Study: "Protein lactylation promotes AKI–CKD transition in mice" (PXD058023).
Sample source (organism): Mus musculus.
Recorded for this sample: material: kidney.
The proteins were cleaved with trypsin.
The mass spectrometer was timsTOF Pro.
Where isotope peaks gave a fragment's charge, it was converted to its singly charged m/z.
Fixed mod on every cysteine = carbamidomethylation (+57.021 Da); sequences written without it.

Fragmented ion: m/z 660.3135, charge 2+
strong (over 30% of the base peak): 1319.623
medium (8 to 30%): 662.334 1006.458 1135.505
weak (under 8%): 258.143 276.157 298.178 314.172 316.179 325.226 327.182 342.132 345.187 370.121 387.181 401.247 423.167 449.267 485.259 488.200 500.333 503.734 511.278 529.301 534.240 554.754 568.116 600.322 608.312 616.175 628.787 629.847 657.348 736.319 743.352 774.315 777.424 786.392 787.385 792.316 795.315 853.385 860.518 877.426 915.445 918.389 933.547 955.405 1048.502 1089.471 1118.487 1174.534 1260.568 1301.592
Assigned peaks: 276.157 is y2, 534.240 is y4, 1006.458 is y7, 503.734 is y7²⁺, 1135.505 is y8, 314.172 is b3, 657.348 is b5, 786.392 is b6, 258.143 is y2-H2O, 774.315 is y6-H2O, 1118.487 is y8-NH3, 511.278 is b4-NH3, 1319.623 is precursor
Matches:
1. ALEK[hydroxyisobutyryl]EEEEEK, probability 90%
Molecular formula: C55H90N12O25
Calculated mass: 1318.6140 Da
Share of listed intensity explained: 64%
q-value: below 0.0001
Organism: Mus musculus
Residues the ladder does not order: A1-L2, K4-E5, E9-K10